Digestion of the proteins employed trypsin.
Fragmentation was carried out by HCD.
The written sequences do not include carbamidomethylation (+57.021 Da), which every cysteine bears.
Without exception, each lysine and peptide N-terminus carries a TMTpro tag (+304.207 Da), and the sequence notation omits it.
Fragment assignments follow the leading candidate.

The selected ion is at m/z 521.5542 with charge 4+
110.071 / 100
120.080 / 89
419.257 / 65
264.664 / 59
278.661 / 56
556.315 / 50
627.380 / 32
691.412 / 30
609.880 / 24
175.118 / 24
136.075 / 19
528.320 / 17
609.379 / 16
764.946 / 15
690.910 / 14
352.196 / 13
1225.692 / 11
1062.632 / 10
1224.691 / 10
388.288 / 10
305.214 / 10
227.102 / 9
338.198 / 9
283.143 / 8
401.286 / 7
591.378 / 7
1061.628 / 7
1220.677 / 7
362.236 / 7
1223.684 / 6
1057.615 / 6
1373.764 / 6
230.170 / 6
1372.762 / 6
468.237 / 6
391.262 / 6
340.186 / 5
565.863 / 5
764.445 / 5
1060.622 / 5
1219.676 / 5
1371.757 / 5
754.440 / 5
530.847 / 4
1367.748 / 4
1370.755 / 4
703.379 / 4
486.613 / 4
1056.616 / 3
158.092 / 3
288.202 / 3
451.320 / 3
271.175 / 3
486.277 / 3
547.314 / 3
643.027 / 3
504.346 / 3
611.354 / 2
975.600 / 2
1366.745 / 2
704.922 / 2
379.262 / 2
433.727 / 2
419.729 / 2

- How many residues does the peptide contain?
  13 residues.

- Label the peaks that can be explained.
  110.071,imm. H
120.080,imm. F
419.257,b2
278.661,b3++
556.315,b3
627.380,y5
609.880,y8++ isotope
175.118,y1
136.075,imm. Y
528.320,a3
609.379,y8++
690.910,y9++
352.196,b4++
305.214,intact tag
227.102,internal PE
401.286,y3
591.378,internal SAK
362.236,b1
468.237,b6-H2O++
391.262,a2
340.186,internal PEI
565.863,y7++
764.445,y10++
754.440,internal YSAK
703.379,b4
486.613,b8+++ isotope
158.092,y1-NH3
288.202,y2
271.175,y2-NH3
486.277,b8+++
504.346,internal AK
433.727,b5++

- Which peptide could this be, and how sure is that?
  GGHFYSAKPEILR
Confidence: 0.99
Not ruled out: none found

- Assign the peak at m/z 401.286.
  That peak, m/z 401.286, is y3: the last 3 residues (ILR), charge 1+.

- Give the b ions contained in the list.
  b1, b2, b3, b4, b5 and b8.